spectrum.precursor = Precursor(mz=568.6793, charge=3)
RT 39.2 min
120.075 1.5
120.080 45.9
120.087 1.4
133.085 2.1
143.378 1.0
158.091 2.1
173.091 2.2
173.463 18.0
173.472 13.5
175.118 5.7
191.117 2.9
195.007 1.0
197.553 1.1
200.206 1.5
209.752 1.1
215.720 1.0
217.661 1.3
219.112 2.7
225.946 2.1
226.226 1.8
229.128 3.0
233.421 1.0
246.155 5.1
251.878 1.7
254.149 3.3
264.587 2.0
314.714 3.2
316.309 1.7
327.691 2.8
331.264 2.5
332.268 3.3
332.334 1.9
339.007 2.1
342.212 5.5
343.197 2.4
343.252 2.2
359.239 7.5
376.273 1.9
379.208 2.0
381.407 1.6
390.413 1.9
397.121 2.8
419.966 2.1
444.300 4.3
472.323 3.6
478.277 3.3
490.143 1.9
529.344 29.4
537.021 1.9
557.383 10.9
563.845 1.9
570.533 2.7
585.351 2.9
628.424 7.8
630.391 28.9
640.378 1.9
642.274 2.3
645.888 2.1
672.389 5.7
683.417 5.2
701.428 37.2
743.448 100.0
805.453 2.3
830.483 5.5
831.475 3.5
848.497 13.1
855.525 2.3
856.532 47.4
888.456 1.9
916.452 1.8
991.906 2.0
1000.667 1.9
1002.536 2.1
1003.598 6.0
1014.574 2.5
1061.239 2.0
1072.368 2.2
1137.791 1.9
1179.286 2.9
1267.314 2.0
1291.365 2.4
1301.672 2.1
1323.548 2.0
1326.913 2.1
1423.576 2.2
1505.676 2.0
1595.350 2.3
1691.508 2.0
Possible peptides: {"[TMT6plex]-LTLADLFATGIIAR": 0.99}
Formula: C76[13C]4H135N18[15N]O21 | Share of listed intensity explained: 72% | Cleavages seen: 13 of 13 | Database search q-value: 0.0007 | Protein's organism: Chaetomium thermophilum | Precursor neutral mass: 1703.016 Da | Order not fixed by the main ion series: none
Ion assignments: 743.45 b5, 856.53 b6, 120.08 F immonium, 701.43 y7, 529.34 y5, 630.39 y6, 848.50 y8, 557.38 b3, 628.42 b4, 359.24 y3, 1003.60 b7, 672.39 y13-H2O 2+, 175.12 y1, 830.48 y8-H2O, 342.21 y3-NH3, 683.42 y7-H2O, 246.16 y2, 444.30 b2, 472.32 y4, 831.48 y8-NH3, 229.13 y2-NH3, 191.12 internal-FA-CO, 219.11 internal-FA, 343.20 internal-ATGI, 173.09 internal-AT, 343.25 b1, 158.09 y1-NH3

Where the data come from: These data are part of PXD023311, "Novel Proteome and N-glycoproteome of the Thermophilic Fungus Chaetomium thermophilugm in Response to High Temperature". The sample derives from Thermochaetoides thermophila. Sample conditions: strain: CGMCC 3.17990; material: mycelium; medium: CCM medium; time: 3 days growth; temperature: 30, 50 and 55 °C mixed in one TMT set; fraction: 17. The digesting enzyme was trypsin. Acquired on Q Exactive Plus with HCD.